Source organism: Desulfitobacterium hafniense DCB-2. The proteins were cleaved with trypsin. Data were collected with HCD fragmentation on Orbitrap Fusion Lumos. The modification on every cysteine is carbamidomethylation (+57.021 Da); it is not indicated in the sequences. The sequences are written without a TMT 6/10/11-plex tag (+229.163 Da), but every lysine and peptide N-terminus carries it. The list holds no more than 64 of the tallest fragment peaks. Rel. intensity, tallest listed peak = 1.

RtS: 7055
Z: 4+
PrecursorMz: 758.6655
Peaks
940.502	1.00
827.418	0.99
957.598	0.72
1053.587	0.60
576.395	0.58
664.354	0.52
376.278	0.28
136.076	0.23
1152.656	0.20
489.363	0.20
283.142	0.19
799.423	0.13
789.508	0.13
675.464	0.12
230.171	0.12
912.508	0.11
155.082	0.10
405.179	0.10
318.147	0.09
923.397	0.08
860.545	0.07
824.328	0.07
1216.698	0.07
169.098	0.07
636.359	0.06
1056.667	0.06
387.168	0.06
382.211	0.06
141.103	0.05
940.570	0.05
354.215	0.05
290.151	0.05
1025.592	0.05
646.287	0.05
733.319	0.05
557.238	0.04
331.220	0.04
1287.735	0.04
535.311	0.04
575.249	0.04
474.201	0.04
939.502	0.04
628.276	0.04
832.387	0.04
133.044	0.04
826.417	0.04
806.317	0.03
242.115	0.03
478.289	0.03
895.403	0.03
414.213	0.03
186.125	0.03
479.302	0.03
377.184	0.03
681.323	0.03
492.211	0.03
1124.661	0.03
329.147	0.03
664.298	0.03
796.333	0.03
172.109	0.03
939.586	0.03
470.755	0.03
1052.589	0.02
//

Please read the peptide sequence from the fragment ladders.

Precursor m/z 758.6655 at 4+ works out to 3030.633 Da neutral mass.

y series, read from the C-terminus, starting from water plus a proton (19.018):
y1 376.278: +357.260 = K(+229.16)
y2 489.363: +113.085 = L/I
y3 576.395: +87.032 = S
y4 675.464: +99.069 = V
y5 789.508: +114.044 = N
y6 860.545: +71.037 = A
y7 957.598: +97.053 = P
y8 1056.667: +99.069 = V
y9 1216.698: +160.031 = C(+57.02)
y10 1287.735: +71.037 = A
Last y ion to MH+: 1743.91 = an unresolved gap

Starting from a proton (1.007), the b series reads from the N-terminus:
b1 331.220: +330.213 = T with the terminal +229.16
b2 478.289: +147.069 = F
b3 535.311: +57.022 = G
b4 664.354: +129.043 = E
b5 827.418: +163.064 = Y
b6 940.502: +113.084 = L/I
b7 1053.587: +113.085 = L/I
b8 1152.656: +99.069 = V

Joining the ladders at b 1152.656 and y 1287.735: 592.26 = an unresolved gap

Result: TFGEYLLV<592.26>ACVPANVSLK, incomplete where a mass is shown. L = Leu or Ile.

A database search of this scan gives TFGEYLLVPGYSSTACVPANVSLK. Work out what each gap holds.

592.26 Da is PGYSST, whose residues add up to 592.249.
Total: 3030.614 Da calculated, 3030.633 Da from the precursor.

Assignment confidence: very high
Fragment matches: y1 at 376.278, y2 at 489.363, y3 at 576.395, y4 at 675.464, y5 at 789.508, y6 at 860.545, y7 at 957.598, y7(2+) at 479.302, y8 at 1056.667, y9 at 1216.698, y10 at 1287.735, b1 at 331.220, b2 at 478.289, b3 at 535.311, b4 at 664.354, b5 at 827.418, b6 at 940.502, b7 at 1053.587, b8 at 1152.656, y7-18 at 939.586, y7-17 at 940.570, a4 at 636.359, a5 at 799.423, a6 at 912.508, a7 at 1025.592, a8 at 1124.661, int. PA-28 at 141.103, int. PG at 155.082, int. PA at 169.098, int. PAN at 283.142, int. PGY at 318.147, int. VPAN at 382.211, int. PGYS at 405.179, int. PGYSS at 492.211, imm C(cam) at 133.044, imm Y at 136.076, intact tag at 230.171